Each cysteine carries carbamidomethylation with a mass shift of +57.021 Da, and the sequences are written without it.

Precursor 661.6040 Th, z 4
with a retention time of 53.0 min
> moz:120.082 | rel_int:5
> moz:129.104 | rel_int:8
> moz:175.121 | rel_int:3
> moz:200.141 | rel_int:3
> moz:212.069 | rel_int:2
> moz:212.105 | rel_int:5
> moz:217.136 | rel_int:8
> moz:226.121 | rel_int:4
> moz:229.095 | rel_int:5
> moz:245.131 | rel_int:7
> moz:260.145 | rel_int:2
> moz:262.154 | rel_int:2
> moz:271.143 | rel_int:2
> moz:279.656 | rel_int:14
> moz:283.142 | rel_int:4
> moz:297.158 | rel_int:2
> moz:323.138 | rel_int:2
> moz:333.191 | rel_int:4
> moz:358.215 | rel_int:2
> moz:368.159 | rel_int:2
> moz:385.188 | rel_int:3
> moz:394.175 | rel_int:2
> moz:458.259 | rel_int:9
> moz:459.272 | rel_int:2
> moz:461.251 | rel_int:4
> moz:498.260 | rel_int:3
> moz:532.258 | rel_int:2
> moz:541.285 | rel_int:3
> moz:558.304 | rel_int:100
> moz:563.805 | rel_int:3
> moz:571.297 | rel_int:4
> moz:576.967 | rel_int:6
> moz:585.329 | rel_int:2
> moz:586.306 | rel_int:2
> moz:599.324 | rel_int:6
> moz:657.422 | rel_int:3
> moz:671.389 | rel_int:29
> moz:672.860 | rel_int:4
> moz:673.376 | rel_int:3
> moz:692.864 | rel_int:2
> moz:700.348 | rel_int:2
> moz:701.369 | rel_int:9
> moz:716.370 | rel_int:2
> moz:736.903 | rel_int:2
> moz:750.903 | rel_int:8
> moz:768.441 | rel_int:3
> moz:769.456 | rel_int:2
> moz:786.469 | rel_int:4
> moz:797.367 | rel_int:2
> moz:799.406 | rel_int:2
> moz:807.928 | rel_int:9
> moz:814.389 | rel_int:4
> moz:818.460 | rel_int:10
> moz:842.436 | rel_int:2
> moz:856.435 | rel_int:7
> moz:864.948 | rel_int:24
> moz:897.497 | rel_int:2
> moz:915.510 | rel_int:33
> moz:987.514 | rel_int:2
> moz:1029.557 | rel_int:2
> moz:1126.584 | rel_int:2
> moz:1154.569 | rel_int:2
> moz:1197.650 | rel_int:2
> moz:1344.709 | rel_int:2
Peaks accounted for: 175.12 is y1 | 262.15 is y2 | 333.19 is y3 | 461.25 is y4 | 558.30 is y5 | 279.66 is y5++ | 671.39 is y6 | 818.46 is y7 | 1029.56 is y9 | 200.14 is b2 | 657.42 is b6 | 786.47 is b7 | 915.51 is b8 | 458.26 is b8++ | 563.81 is b10++ | 1197.65 is b11 | 599.32 is b11++ | 1344.71 is b12 | 672.86 is b12++ | 701.37 is b13++ | 750.90 is b14++ | 807.93 is b15++ | 864.95 is b16++ | 576.97 is b16+++ | 271.14 is y5-NH3++ | 897.50 is b8-H2O | 799.41 is b15-NH3++ | 856.44 is b16-NH3++ | 212.11 is int PN | 217.14 is int PF-CO | 226.12 is int PQ | 229.10 is int NN | 245.13 is int PF | 260.15 is int KM | 283.14 is int PNA | 297.16 is int PQA | 358.22 is int PFL | 385.19 is int GVNN | 586.31 is int PNAFGV | 120.08 is Imm-F
What it could be:
  AKMKVVEEPNAFGVNNPFLPQASR (99%)
Modified residues: none; Formula: C118H187N33O34S; Calculated mass: 2642.3639 Da; Error: +8.7 ppm; Matched intensity: 85%; Bonds covered: 18 of 23; Source protein: N-acetylglucosamine-1-phosphotransferase subunit gamma (GNPTG, Q9UJJ9); Position in protein: 25-48; Measured neutral mass: 2642.387 Da; Order not fixed by the main ion series: A1-K2, M3-V6, P9-N10

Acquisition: Biological source: Homo sapiens. Dissociation method: HCD.